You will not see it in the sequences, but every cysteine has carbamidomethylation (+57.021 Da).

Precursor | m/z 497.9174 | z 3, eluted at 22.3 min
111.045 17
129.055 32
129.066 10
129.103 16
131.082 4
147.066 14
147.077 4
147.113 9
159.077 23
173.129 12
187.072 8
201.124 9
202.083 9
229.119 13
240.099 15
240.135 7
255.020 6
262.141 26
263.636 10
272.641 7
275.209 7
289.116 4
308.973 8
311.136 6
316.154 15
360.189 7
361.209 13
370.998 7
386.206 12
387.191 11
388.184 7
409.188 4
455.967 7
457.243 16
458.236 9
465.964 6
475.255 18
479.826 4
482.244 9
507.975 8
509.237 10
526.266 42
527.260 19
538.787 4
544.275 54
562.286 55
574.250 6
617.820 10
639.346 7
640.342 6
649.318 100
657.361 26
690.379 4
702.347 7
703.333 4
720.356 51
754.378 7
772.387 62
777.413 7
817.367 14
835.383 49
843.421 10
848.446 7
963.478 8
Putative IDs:
- KEQASLDASSNVDK	0.99
Modified residues: none; Theoretical neutral mass: 1490.7213 Da; Error: +6.1 ppm; Share of listed intensity explained: 74%; Cleavages seen: 11 of 13; Organism: Homo sapiens; Residues the ladder does not order: K1-Q3
Fragment matches:
147.113 → y1+
262.141 → y2+
361.209 → y3+
475.255 → y4+
562.286 → y5+
649.318 → y6+
720.356 → y7+
835.383 → y8+
386.206 → b3+
457.243 → b4+
544.275 → b5+
272.641 → b5++
657.361 → b6+
772.387 → b7+
843.421 → b8+
129.103 → y1-H2O+
316.154 → y6-H2O++
702.347 → y7-H2O+
703.333 → y7-NH3+
817.367 → y8-H2O+
409.188 → y8-H2O++
240.135 → b2-H2O+
526.266 → b5-H2O+
263.636 → b5-H2O++
639.346 → b6-H2O+
754.378 → b7-H2O+
131.082 → int(AS-CO)
159.077 → int(AS)
173.129 → int(SL-CO)
187.072 → int(DA)
201.124 → int(SL)
202.083 → int(SN)
229.119 → int(LD)
289.116 → int(SSN)
387.191 → int(ASLD)
388.184 → int(SSNV)

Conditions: Sample from Homo sapiens. Digest: trypsin. How were the ions fragmented? By HCD.